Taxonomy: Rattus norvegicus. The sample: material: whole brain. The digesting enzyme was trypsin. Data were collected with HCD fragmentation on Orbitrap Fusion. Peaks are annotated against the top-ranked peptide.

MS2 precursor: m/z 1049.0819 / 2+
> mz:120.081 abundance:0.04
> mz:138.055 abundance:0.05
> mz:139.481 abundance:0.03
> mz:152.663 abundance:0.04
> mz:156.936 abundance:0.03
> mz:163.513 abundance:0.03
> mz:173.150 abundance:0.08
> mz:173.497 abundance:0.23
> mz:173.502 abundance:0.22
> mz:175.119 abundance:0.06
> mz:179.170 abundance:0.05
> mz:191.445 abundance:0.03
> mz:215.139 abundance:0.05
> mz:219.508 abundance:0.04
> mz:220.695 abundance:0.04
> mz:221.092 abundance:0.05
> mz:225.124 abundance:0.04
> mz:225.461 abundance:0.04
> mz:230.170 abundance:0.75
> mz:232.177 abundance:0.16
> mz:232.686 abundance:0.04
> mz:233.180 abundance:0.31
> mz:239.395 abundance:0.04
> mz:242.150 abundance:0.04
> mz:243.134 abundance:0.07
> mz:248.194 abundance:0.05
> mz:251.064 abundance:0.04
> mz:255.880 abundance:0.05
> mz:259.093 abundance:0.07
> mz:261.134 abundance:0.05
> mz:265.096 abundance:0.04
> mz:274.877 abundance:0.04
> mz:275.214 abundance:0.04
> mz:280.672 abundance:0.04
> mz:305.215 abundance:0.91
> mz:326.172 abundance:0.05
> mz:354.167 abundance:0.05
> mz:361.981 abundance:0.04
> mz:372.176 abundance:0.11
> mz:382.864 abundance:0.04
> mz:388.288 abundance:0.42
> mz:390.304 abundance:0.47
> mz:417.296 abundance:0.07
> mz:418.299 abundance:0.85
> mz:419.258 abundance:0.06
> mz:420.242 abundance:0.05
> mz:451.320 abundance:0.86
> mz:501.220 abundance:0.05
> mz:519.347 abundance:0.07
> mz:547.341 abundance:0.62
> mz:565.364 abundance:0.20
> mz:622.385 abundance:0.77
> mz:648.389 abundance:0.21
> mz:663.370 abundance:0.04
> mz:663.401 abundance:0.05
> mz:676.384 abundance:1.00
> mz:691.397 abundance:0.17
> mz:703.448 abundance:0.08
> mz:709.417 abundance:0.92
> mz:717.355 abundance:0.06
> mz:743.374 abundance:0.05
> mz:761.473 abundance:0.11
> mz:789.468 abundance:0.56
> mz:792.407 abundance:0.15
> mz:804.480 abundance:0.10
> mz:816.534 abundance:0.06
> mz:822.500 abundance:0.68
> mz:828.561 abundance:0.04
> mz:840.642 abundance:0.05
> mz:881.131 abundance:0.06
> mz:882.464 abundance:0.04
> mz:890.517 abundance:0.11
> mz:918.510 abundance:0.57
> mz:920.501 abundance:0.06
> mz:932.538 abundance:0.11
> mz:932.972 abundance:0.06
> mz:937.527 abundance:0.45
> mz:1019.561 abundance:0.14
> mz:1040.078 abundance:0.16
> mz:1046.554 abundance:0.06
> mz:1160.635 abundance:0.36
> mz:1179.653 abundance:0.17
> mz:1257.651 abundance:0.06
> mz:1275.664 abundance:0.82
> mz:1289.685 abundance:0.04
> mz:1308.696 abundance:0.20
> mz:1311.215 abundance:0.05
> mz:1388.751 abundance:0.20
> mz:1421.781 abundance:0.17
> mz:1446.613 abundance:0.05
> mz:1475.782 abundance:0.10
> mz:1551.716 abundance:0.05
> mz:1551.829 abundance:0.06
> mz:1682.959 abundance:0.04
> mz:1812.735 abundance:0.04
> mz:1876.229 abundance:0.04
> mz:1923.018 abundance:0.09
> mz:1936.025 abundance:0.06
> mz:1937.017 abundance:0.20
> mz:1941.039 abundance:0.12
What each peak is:
ion	m/z
internal EL-CO	215.139
internal EL-H2O	225.124
internal EL	243.134
internal EE	259.093
cleaved tag	305.215
internal EEL-H2O	354.167
internal EEL	372.176
a1+	390.304
b1+	418.299
y1+	451.320
internal EELE	501.220
a2+	519.347
b2+	547.341
y2+	565.364
y3+	622.385
a3+	648.389
b3+	676.384
y4+	709.417
a4+	761.473
b4+	789.468
y5+	822.500
a5+	890.517
b5+	918.510
y6-NH3+	920.501
y6+	937.527
precursor-H2O++	1040.078
b7+	1160.635
y8+	1179.653
b8-H2O+	1257.651
b8+	1275.664
y9+	1308.696
b9+	1388.751
y10+	1421.781
b10+	1475.782
Interpretation: [+304.2071]-LEELEEIDISGNK[+304.2071] (prob. 99%)
Calculated monoisotopic mass: 2096.1498 Da
Mass error: -0.3 ppm
Matched intensity: 68%
Bond coverage: 11 of 12
Measured neutral mass: 2096.149 Da